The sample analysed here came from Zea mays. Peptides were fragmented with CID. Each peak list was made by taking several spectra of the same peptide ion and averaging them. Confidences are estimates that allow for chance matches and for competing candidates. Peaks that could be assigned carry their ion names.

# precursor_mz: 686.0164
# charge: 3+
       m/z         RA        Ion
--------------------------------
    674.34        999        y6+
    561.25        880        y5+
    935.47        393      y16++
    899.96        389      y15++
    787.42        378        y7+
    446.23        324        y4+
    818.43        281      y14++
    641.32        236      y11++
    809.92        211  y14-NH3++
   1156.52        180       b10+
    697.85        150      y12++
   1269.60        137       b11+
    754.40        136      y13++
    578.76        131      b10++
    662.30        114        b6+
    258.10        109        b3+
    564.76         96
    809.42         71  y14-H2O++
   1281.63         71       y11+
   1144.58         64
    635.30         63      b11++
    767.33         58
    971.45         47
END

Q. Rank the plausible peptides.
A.
1) DAAYQIIHDELLLDSSPR 0.99